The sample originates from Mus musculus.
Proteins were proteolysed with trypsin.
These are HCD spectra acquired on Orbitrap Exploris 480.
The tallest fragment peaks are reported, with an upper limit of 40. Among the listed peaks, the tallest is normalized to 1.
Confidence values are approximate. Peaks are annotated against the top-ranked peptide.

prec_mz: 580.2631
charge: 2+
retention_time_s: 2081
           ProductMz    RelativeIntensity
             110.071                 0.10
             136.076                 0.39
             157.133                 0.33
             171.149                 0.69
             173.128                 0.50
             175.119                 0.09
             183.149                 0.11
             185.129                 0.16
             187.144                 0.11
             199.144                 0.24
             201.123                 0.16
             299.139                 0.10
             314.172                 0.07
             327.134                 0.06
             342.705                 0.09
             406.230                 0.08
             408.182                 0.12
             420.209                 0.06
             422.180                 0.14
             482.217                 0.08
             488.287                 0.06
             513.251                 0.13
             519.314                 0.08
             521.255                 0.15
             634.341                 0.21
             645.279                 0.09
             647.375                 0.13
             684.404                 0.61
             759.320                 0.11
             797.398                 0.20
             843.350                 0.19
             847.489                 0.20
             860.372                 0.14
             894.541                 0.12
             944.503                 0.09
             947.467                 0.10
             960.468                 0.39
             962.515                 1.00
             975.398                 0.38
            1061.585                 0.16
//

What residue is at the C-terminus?
Arginine (R).

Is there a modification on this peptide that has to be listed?
Yes. Mods: carbamidomethylation on C7.

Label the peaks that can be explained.
175.119 is y1 +R, 482.217 is y3 +C[+57.0215]F, 645.279 is y4 +Y, 759.320 is y5 +N, 860.372 is y6 +T, 975.398 is y7 +D, 185.129 is b2 +AL, 843.350 is y6-NH3, 422.180 is y6-NH3²⁺, 157.133 is a2, 136.076 is Imm-Y

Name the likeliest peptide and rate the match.
* ALDTNYC[+57.0215]FR [0.99]
Further peaks fit a co-eluting peptide: SIYYITGESK (2+, m/z 580.80): 201.123 is b2, 420.209 is y4, 521.255 is y5, 634.341 is y6, 960.468 is y8